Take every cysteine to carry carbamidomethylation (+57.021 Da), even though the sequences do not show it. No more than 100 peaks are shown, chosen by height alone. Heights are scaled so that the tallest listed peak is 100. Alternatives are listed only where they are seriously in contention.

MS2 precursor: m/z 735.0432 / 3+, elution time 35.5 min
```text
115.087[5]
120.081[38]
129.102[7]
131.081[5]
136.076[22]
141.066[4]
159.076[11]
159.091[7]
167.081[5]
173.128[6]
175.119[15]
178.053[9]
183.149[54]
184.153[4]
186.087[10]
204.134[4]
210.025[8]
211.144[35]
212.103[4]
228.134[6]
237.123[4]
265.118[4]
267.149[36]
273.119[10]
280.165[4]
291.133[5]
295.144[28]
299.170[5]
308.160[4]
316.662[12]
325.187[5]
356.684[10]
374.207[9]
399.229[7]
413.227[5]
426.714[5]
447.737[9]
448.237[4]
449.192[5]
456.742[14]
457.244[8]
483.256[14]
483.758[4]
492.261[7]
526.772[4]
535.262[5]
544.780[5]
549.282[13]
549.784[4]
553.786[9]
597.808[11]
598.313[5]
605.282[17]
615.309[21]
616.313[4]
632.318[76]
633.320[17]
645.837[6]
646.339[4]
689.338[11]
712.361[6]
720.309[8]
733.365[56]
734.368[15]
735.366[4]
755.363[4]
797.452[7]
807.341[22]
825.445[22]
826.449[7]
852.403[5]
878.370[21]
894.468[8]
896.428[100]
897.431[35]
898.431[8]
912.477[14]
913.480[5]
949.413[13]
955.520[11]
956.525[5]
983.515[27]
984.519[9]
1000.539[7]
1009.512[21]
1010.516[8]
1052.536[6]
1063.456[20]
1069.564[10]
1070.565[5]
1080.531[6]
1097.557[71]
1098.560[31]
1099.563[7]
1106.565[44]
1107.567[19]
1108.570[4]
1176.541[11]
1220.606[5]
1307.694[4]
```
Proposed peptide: SIREEPLSANPLYTPSCLR, very high
Error: -1.1 ppm | Explained intensity: 76% | Residues whose order the peaks leave open: S1-E5, S16-L18
Fragment assignments:
mz,ion
131.081,int(SA-CO)
136.076,immonium Y
141.066,int(SA-H2O)
159.076,int(SA)
173.128,a2
175.119,y1
183.149,int(PL-CO)
184.153,int(PL-CO) iso1
186.087,int(AN)
211.144,int(PL)
212.103,int(NP)
237.123,int(YT-CO)
265.118,int(YT)
273.119,int(SAN)
308.160,b5²⁺
316.662,y5²⁺
325.187,int(NPL)
356.684,b6²⁺
374.207,int(PLY)
413.227,b7²⁺
447.737,b8-H2O²⁺
448.237,b8-H2O²⁺ iso1
456.742,b8²⁺
457.244,b8²⁺ iso1
483.256,b9-H2O²⁺
483.758,b9-H2O²⁺ iso1
492.261,b9²⁺
535.262,y4
544.780,y9-H2O²⁺
549.282,b10²⁺
549.784,b10²⁺ iso1
553.786,y9²⁺
597.808,b11²⁺
598.313,b11²⁺ iso1
615.309,b5
616.313,b5 iso1
632.318,y5
633.320,y5 iso1
645.837,b12-NH3²⁺
646.339,b12-NH3²⁺ iso1
712.361,b6
733.365,y6
734.368,y6 iso1
735.366,y6 iso2
797.452,a7
825.445,b7
826.449,b7 iso1
894.468,b8-H2O
896.428,y7
897.431,y7 iso1
898.431,y7 iso2
912.477,b8
913.480,b8 iso1
955.520,a9
956.525,a9 iso1
983.515,b9
984.519,b9 iso1
1009.512,y8
1010.516,y8 iso1
1069.564,a10
1070.565,a10 iso1
1080.531,b10-NH3
1097.557,b10
1098.560,b10 iso1
1099.563,b10 iso2
1106.565,y9
1107.567,y9 iso1
1108.570,y9 iso2
1220.606,y10
1307.694,b12

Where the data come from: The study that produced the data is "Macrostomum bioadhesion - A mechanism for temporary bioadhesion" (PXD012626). Sample origin: Macrostomum lignano. Recorded for this sample: strain: DV1; material: adhesive footprints. For digestion, trypsin was used. Mass spectrometer Q Exactive, fragmentation HCD.